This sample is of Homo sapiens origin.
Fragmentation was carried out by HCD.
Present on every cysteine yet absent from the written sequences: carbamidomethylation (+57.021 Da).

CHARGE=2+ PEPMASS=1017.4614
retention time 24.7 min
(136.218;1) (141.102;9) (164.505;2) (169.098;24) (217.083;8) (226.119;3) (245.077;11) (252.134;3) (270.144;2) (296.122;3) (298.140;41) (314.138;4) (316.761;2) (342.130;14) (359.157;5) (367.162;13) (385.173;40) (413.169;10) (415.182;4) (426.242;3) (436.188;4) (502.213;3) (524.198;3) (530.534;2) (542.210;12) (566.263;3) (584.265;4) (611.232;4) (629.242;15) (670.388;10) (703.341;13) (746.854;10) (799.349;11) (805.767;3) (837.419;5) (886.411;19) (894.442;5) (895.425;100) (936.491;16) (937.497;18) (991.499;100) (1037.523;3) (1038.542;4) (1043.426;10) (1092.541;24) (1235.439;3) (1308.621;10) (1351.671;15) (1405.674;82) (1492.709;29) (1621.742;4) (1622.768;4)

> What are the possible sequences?
DEPAESPSETPGPRPAGPAGD
Probability correct: 99%

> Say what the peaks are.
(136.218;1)[unknown] (141.102;9)[internal-PA-CO] (164.505;2)[unknown] (169.098;24)[internal-PA] (217.083;8)[a2] (226.119;3)[internal-PAG] (245.077;11)[b2] (252.134;3)[internal-PGP] (270.144;2)[unknown] (296.122;3)[unknown] (298.140;41)[internal-EPA] (314.138;4)[a3] (316.761;2)[unknown] (342.130;14)[b3] (359.157;5)[y4] (367.162;13)[unknown] (385.173;40)[a4] (413.169;10)[b4] (415.182;4)[internal-PSET] (426.242;3)[unknown] (436.188;4)[unknown] (502.213;3)[unknown] (524.198;3)[b5-H2O] (530.534;2)[unknown] (542.210;12)[b5] (566.263;3)[y7-H2O] (584.265;4)[y7] (611.232;4)[b6-H2O] (629.242;15)[b6] (670.388;10)[unknown] (703.341;13)[y15++] (746.854;10)[y16++] (799.349;11)[unknown] (805.767;3)[unknown] (837.419;5)[y9] (886.411;19)[y19-H2O++] (894.442;5)[y10] (895.425;100)[y19++] (936.491;16)[unknown] (937.497;18)[unknown] (991.499;100)[y11] (1037.523;3)[unknown] (1038.542;4)[unknown] (1043.426;10)[b10] (1092.541;24)[y12] (1235.439;3)[unknown] (1308.621;10)[y14] (1351.671;15)[unknown] (1405.674;82)[y15] (1492.709;29)[y16] (1621.742;4)[y17] (1622.768;4)[unknown]

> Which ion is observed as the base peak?
The peak at m/z 895.425 comes from y19++, that is, the last 19 residues (PAESPSETPGPRPAGPAGD), charge 2+.